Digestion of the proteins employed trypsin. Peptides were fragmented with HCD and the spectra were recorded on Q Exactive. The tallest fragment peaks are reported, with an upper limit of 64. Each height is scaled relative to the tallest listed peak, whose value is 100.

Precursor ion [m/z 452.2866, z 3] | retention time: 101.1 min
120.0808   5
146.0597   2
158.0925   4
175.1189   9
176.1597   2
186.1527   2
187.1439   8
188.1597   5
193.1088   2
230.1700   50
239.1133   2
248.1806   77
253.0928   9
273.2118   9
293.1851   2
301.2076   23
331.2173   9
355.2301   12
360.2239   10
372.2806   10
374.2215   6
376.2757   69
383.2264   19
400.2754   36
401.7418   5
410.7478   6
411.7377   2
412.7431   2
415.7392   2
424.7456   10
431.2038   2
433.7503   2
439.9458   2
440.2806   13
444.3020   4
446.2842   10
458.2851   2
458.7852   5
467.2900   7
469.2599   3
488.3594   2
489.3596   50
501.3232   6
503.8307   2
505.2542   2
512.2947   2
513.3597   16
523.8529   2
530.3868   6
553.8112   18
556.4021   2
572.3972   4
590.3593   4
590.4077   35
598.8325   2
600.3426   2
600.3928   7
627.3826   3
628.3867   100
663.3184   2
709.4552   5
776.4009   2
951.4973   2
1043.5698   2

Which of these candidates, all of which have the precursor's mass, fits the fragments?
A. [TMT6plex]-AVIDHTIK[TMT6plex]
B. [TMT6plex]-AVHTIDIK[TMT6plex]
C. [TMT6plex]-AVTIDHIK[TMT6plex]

(A)

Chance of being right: 99%
Assigned peaks: 376.28 (y(1)), 489.36 (y(2)), 590.41 (y(3)), 301.21 (b(1)), 400.28 (b(2)), 513.36 (b(3)), 628.39 (b(4)), 383.23 (b(5)^2), 433.75 (b(6)^2), 572.40 (y(3)-18), 709.46 (y(4)-18), 355.23 (y(4)-18^2), 412.74 (y(5)-18^2), 374.22 (b(5)-18^2), 424.75 (b(6)-18^2), 273.21 (a(1)), 372.28 (a(2)), 600.39 (a(4)), 446.28 (prec-18^3), 239.11 (int(HT)), 253.09 (int(DH)), 230.17 (tag ion)